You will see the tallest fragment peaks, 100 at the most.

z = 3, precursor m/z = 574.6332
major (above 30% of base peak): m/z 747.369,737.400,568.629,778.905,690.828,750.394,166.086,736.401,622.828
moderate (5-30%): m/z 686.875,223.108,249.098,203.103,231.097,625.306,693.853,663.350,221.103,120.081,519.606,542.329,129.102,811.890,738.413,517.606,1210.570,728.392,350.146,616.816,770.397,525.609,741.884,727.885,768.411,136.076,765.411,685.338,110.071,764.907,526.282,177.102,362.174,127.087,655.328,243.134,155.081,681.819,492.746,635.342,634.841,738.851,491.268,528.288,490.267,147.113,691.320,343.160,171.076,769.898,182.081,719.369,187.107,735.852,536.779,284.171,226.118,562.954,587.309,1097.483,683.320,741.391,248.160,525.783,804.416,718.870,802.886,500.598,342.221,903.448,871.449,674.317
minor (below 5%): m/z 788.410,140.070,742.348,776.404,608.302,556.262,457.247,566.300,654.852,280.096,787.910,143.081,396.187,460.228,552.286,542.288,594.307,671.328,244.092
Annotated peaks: 166.086 y1; 223.108 y2; 490.267 y5; 587.309 y10++; 622.828 y11++; 686.875 y12++; 737.400 y13++; 249.098 b2; 350.146 b3; 616.816 b10++; 693.853 b12++; 750.394 b13++; 778.905 b14++; 728.392 y13-H2O++; 460.228 b4-H2O; 608.302 b10-NH3++; 685.338 b12-NH3++; 741.391 b13-H2O++; 741.884 b13-NH3++; 769.898 b14-H2O++; 770.397 b14-NH3++; 221.103 a2; 568.629 parent-H2O+++; 127.087 PG-CO internal; 155.081 PG internal; 110.071 Imm-H; 120.081 Imm-F
Hits:
* [Gln->pyro-Glu]-QHTKANRQREPGLGF (very strong, 99%)
Molecular formula: C74H116N26O22
Theoretical neutral mass: 1720.8757 Da
Explained intensity: 45%
Backbone bonds with an ion: 8 of 14
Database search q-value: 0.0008
Protein match: Medium-chain specific acyl-CoA dehydrogenase, mitochondrial (ACADM, P11310)
Location: 23-37

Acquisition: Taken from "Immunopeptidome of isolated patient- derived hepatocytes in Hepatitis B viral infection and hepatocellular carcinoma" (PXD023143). Origin (species): Homo sapiens. The sample: extract: HLA-I bound peptides (immunoprecipitation). Keep in mind that nobody digested this sample with a protease before measuring it. Acquisition details: instrument Orbitrap Fusion Lumos, fragmentation HCD.